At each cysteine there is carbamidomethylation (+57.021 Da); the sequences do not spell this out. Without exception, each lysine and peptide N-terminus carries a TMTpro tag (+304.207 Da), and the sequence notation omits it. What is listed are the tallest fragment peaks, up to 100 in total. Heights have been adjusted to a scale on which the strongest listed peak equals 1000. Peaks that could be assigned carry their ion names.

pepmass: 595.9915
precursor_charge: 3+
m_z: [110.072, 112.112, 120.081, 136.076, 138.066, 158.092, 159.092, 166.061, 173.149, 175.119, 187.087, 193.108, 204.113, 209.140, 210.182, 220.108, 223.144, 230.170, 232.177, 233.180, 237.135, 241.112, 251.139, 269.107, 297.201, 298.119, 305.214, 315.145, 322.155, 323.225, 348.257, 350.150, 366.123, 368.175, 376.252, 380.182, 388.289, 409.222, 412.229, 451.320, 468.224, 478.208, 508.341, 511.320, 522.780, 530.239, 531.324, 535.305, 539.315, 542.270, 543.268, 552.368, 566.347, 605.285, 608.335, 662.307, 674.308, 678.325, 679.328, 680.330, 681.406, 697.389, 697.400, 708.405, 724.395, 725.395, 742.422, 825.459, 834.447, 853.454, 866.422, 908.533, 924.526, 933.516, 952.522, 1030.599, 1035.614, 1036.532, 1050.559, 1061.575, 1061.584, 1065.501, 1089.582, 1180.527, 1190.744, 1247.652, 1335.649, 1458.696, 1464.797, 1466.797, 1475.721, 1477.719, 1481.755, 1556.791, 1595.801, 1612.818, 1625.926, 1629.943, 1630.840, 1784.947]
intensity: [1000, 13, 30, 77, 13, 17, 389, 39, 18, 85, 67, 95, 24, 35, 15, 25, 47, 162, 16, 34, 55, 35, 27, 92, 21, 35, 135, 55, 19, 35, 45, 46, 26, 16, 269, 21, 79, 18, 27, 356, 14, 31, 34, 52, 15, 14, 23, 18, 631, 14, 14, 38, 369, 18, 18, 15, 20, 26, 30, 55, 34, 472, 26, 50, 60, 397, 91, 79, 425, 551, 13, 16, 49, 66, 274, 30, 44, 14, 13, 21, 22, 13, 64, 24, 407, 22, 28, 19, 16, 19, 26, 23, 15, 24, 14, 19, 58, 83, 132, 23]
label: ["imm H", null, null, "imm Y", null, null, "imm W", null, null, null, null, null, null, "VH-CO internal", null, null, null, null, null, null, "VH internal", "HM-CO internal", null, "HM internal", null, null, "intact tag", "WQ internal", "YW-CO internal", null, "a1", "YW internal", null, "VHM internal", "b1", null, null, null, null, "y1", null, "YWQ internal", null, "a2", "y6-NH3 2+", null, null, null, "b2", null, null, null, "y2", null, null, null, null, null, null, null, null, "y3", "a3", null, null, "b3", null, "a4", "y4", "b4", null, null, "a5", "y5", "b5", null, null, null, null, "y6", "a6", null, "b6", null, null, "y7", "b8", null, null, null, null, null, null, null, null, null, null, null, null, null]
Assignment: AYWQVHMDK (prob. 99%)
Calculated monoisotopic mass: 1784.9529 Da | Precursor error: -0.1 ppm | Matched intensity: 70% | Bond coverage: 8 of 8 | Neutral mass: 1784.953 Da | Order not shown by the fragments: none

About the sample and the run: Sample source (organism): Python bivittatus. Digestion protease: trypsin. The instrument used was Q Exactive HF-X. Where isotope peaks gave a fragment's charge, it was converted to its singly charged m/z.